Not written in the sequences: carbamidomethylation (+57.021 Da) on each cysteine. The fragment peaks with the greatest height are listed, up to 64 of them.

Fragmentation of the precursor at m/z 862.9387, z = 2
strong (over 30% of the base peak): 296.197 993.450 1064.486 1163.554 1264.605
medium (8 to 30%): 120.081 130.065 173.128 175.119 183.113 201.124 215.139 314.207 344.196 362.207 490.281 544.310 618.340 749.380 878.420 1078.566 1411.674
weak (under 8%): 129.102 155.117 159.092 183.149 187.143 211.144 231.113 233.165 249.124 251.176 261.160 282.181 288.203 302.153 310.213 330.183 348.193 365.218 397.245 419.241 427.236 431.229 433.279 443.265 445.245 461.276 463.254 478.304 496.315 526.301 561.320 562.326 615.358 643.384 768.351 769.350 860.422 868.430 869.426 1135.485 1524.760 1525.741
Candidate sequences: {"VTLFTVADEMGAAMIR": "high"}
Modified residues: none; Chemical formula: C75H125N19O23S2; Calculated monoisotopic mass: 1723.8637 Da; Error: -0.5 ppm; Residues whose order the peaks leave open: V1-T2
What each peak is: 175.119 y1, 288.203 y2, 419.241 y3, 490.281 y4, 561.320 y5, 618.340 y6, 749.380 y7, 878.420 y8, 993.450 y9, 1064.486 y10, 1163.554 y11, 1264.605 y12, 1411.674 y13, 1524.760 y14, 201.124 b2, 314.207 b3, 461.276 b4, 562.326 b5, 183.113 b2-H2O, 296.197 b3-H2O, 443.265 b4-H2O, 544.310 b5-H2O, 643.384 b6-H2O, 173.128 a2, 433.279 a4, 187.143 int. TL-CO, 215.139 int. TL, 231.113 int. FT-H2O, 233.165 int. LF-CO, 249.124 int. FT, 261.160 int. LF, 330.183 int. FTV-H2O, 344.196 int. TLF-H2O, 348.193 int. FTV, 362.207 int. TLF, 463.254 int. TLFT, 120.081 Imm-F

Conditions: The sample under study is from Nitrososphaera viennensis EN76. Recorded for this sample: strain: EN76; material: cells; treatment: copper limitation (TETA chelator); time: 13 days; extract: TRIzol protein extract. Proteolysis was carried out with trypsin. The instrument was Q Exactive Plus. Fragment peaks have been charge-reduced to 1+ wherever their charge could be determined.